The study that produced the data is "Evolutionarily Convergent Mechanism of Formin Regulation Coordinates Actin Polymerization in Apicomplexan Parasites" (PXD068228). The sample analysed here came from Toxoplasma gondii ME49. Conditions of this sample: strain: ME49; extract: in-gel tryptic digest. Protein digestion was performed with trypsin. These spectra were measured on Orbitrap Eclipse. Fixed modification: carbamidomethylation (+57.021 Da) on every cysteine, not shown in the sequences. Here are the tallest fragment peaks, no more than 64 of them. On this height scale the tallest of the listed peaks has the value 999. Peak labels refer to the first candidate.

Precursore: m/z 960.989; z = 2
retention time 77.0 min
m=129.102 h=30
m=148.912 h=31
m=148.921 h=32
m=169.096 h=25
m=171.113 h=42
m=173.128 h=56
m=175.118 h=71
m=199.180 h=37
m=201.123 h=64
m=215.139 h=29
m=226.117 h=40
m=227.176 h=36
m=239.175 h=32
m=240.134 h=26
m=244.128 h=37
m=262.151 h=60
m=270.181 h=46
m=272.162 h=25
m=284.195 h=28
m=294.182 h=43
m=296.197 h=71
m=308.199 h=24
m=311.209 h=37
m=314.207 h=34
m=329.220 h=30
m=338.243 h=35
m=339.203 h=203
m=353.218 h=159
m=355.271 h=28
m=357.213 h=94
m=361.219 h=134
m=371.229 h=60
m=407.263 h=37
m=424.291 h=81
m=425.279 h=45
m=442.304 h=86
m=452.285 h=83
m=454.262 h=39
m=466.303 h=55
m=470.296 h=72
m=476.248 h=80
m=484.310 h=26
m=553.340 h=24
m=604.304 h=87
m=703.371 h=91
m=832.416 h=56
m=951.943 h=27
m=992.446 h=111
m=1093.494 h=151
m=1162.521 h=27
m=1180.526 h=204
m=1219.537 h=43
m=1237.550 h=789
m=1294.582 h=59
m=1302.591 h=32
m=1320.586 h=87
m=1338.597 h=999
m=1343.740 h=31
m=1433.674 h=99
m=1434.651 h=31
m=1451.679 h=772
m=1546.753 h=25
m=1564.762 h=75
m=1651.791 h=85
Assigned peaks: 171.113 is b2, 173.128 is int. SI-CO, 175.118 is y1, 199.180 is int. IL-CO, 201.123 is int. SI, 215.139 is int. LT, 226.117 is int. GVS-H2O, 227.176 is int. IL, 244.128 is int. GVS, 262.151 is y2, 270.181 is b3, 272.162 is int. LTG, 296.197 is int. SIL-H2O, 314.207 is int. SIL, 329.220 is a4, 339.203 is b4-H2O, 357.213 is b4, 361.219 is y3, 442.304 is a5, 452.285 is b5-H2O, 470.296 is b5, 476.248 is y4, 604.304 is y5, 703.371 is y6, 832.416 is y7, 992.446 is y8, 1093.494 is y9, 1162.521 is y10-H2O, 1180.526 is y10, 1219.537 is y11-H2O, 1237.550 is y11, 1320.586 is y12-H2O, 1338.597 is y12, 1433.674 is y13-H2O, 1434.651 is y13-NH3, 1451.679 is y13, 1546.753 is y14-H2O, 1564.762 is y14, 1651.791 is y15
Potential peptides:
1. LGVSILTGSTCEVQDVSR - 99%
Modifications: only the fixed ones; Elemental formula: C79H137N23O30S; Calculated monoisotopic mass: 1919.9622 Da; Share of listed intensity explained: 83%; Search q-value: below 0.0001; Species: Toxoplasma gondii; Stretches of unproven order: L1-G2